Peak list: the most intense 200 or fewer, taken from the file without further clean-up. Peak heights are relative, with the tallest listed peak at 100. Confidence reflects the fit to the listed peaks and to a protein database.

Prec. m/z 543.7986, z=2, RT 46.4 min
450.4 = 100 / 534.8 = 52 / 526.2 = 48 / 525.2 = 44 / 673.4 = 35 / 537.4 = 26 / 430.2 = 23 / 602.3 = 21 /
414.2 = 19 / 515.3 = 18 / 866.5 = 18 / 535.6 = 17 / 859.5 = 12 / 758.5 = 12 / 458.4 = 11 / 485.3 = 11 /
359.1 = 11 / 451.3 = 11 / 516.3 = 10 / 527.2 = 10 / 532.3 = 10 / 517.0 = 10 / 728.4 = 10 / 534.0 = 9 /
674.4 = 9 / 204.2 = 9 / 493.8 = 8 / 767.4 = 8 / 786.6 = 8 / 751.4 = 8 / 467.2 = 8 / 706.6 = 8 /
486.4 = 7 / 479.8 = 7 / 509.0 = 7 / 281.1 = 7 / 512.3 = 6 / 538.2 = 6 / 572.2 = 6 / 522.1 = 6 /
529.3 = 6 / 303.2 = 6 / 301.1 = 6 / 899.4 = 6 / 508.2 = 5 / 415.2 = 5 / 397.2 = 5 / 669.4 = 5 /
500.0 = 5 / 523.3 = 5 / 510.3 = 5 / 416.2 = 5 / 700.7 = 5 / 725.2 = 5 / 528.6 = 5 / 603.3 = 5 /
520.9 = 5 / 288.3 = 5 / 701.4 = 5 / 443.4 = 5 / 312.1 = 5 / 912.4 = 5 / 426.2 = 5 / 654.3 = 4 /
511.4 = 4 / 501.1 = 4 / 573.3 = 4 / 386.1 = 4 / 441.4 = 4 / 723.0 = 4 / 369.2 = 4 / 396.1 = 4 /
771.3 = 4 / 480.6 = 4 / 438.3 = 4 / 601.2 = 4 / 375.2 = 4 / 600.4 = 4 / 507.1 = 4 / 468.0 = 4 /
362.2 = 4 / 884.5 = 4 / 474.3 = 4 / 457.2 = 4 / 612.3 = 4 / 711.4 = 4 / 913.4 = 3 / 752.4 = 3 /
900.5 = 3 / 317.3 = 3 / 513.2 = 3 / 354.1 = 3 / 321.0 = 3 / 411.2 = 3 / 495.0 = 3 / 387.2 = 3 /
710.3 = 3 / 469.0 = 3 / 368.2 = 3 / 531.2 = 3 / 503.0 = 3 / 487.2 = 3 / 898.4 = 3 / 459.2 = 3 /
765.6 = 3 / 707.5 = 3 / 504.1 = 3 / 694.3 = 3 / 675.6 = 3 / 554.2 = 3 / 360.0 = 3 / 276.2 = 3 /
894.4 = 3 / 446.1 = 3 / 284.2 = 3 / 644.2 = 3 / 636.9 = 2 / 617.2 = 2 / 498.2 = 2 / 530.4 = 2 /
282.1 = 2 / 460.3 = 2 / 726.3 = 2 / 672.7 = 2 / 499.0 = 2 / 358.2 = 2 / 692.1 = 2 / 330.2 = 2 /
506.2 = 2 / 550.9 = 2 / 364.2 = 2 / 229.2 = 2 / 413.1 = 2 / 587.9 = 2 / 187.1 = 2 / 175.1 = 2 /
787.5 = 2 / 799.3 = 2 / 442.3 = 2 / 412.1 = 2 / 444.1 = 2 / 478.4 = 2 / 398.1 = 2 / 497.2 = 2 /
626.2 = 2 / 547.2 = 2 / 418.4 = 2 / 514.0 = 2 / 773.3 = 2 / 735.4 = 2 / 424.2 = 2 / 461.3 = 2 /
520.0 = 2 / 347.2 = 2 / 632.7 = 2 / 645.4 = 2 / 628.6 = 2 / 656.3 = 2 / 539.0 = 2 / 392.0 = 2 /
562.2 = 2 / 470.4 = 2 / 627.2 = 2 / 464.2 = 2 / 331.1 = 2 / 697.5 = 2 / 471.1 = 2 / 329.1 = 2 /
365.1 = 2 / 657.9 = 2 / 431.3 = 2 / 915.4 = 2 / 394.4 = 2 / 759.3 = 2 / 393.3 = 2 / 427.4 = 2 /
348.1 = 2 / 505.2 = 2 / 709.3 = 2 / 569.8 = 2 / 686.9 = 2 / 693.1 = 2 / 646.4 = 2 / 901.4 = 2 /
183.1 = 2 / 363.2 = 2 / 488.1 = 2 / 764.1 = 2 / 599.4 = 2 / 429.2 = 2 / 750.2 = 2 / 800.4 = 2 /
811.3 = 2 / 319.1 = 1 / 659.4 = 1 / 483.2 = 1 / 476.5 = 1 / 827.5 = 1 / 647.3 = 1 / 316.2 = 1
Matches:
1) GAGDIASGVALR - 0.99
PTMs: none
Error: -0.3 ppm
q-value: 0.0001
Source protein: Uncharacterized protein YqeB (yqeB, Q46808)
Fragment matches:
y1: 175.1
y2: 288.3
b4: 301.1
y3: 359.1
y3 13C: 360.0
b5: 414.2
b5 13C: 415.2
y4: 458.4
y4 13C: 459.2
b6: 485.3
y5: 515.3
precursor-H2O 2+: 534.8
y6: 602.3
y6 13C: 603.3
y7: 673.4
y7 13C: 674.4
b9: 728.4
b11: 912.4

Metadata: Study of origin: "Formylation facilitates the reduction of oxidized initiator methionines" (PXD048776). The material is from Escherichia coli. The sample: method: C18 nanoLC, Orbitrap Fusion Lumos, positive mode, DDA CID. The sample was digested using trypsin. Fragmentation was carried out by CID. The fragment scans are low resolution (about ±0.5 m/z).